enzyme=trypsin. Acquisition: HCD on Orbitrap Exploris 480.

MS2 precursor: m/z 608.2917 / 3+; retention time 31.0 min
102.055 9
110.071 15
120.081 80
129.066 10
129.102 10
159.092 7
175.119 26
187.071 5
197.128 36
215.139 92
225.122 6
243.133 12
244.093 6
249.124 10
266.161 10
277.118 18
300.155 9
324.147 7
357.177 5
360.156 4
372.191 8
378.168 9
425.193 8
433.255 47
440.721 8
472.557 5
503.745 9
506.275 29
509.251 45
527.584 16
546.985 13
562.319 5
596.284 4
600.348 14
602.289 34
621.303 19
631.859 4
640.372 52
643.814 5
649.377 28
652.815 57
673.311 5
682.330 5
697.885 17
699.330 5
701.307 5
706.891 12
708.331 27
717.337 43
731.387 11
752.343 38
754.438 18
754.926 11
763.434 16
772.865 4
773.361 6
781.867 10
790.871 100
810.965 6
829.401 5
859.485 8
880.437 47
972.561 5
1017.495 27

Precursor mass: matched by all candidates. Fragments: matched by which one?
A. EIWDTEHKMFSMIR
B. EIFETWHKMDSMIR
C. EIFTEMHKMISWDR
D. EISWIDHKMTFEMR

Candidate B: EIFETWHKMDSMIR. Count of matched b and y ions: 4 for A, 13 for B, 5 for C and 4 for D.

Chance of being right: 0.99
Interpreted peaks: y12²⁺ at 790.871; a2 at 215.139; imm(F) at 120.081; y10²⁺ at 652.815; y7 at 880.437; y8²⁺ at 509.251; y11²⁺ at 717.337; y6 at 752.343; y9²⁺ at 602.289; y4 at 506.275; y11-H2O²⁺ at 708.331; y8 at 1017.495; y1 at 175.119; y5 at 621.303; FE internal at 277.118; y12³⁺ at 527.584; imm(H) at 110.071; b2 at 243.133; FE-CO internal at 249.124; y12-H2O²⁺ at 781.867; HK internal at 266.161; FET internal at 378.168; a1 at 102.055; b3-H2O at 372.191; TWH internal at 425.193; y7²⁺ at 440.721; imm(W) at 159.092; WH internal at 324.147; b2-H2O at 225.122; y10-H2O²⁺ at 643.814; FET-H2O internal at 360.156